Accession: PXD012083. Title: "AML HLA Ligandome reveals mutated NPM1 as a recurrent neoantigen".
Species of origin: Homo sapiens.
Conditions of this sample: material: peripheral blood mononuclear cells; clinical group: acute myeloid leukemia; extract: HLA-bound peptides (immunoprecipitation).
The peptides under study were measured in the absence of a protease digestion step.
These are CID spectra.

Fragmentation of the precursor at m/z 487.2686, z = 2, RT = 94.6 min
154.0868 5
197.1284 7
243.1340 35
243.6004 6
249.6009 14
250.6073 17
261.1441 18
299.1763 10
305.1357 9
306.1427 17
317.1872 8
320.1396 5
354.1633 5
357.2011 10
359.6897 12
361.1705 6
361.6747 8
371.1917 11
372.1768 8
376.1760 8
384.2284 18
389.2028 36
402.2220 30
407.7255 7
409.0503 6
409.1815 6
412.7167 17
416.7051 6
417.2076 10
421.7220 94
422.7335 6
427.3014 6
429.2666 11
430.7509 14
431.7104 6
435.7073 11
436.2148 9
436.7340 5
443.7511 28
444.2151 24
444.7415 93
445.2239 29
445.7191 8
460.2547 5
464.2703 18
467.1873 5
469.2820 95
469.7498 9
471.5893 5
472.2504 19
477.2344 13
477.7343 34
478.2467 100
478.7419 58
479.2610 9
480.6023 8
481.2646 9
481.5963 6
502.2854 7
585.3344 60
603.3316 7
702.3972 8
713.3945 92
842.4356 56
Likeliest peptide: DRVTIQEL
Confidence: 0.60
Also possible: SLRDLQEL, probability 0.25; ISRDLQEL, probability 0.10
Neutral mass: 972.523 Da
Ions assigned (first sequence):
421.7220,b7 2+
713.3945,b6
585.3344,b5
842.4356,b7
389.2028,y3
243.1340,y2-H2O
472.2504,b4
261.1441,y2
412.7167,b7-H2O 2+
371.1917,y3-H2O
357.2011,b6 2+
702.3972,y6
372.1768,y3-NH3
603.3316,y5
502.2854,y4